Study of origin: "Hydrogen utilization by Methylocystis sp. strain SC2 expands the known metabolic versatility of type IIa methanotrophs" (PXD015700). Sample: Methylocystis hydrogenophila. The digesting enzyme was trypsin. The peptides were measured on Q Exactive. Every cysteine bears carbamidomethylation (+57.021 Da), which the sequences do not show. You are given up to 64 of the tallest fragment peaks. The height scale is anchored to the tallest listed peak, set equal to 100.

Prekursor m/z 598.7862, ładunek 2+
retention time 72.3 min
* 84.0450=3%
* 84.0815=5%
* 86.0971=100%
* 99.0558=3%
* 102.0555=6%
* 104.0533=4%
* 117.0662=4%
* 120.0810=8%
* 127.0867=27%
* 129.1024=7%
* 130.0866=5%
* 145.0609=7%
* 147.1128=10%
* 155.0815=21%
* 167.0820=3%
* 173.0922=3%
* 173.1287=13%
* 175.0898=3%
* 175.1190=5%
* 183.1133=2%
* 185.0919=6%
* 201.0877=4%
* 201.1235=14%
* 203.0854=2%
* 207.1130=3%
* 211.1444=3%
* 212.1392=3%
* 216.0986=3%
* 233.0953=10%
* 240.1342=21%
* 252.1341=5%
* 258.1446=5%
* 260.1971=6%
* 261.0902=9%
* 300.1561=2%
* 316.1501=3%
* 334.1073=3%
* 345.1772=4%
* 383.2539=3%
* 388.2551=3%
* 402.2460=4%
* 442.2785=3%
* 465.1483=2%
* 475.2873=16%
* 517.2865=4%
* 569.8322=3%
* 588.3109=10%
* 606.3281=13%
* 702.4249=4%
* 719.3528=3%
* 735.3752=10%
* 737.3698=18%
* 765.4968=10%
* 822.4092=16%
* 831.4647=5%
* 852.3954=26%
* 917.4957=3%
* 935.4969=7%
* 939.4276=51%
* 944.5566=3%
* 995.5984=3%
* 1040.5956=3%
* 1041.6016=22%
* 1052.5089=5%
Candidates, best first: {"GSLSDMMSQLK": 0.99}
Theoretical neutral mass: 1195.5577 Da
Mass error: +0.1 ppm
Bond coverage: 9 of 10
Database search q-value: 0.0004
Residues the ladder does not order: G1-S2
Peak assignments:
ion	m/z
y1	147.1128
y2	260.1971
y3	388.2551
y4	475.2873
y5	606.3281
y6	737.3698
y7	852.3954
y8	939.4276
y9	1052.5089
b2	145.0609
b3	258.1446
b4	345.1772
y1-H2O	129.1024
y1-NH3	130.0866
y6-H2O	719.3528
b3-H2O	240.1342
a2	117.0662
int(SL-CO)	173.1287
int(SL-H2O)	183.1133
int(SL)	201.1235
int(SQ)	216.0986
int(LSD)	316.1501
int(SDM)	334.1073
int(SDMM)	465.1483
Q-NH3 immonium	84.0450
K-NH3 immonium	84.0815
L/I immonium	86.0971
M immonium	104.0533
Probably co-isolated: EMLSFADNLR/2 at m/z 598.29, with y1 175.1190, b2 261.0902, y3 402.2460, y5 588.3109, y6 735.3752, y7 822.4092, y8 935.4969